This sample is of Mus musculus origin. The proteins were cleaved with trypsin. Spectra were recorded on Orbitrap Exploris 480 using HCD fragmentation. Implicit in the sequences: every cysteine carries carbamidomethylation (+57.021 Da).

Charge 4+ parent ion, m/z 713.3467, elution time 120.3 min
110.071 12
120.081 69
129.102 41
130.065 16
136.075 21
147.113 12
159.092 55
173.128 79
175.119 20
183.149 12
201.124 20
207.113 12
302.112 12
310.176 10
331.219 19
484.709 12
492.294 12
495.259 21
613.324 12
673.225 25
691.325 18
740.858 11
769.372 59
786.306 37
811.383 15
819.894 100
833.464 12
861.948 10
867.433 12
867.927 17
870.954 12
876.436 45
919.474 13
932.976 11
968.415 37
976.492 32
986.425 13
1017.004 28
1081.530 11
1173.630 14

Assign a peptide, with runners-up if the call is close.
CPQGDDILSILTGVNYDVSNKDDRR
Est. probability: 98%
Runners-up: none found

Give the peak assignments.
* 175.119 = y1
* 331.219 = y2
* 495.259 = y8 2+
* 691.325 = y11 2+
* 740.858 = y12 2+
* 769.372 = y13 2+
* 819.894 = y14 2+
* 876.436 = y15 2+
* 932.976 = y16 2+
* 976.492 = y17 2+
* 673.225 = b6
* 786.306 = b7
* 986.425 = b9
* 811.383 = y14-NH3 2+
* 867.433 = y15-H2O 2+
* 867.927 = y15-NH3 2+
* 968.415 = b9-H2O
* 173.128 = int(LS-CO)
* 201.124 = int(LS)
* 136.075 = Y immonium

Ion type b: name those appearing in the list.
b6, b7 and b9.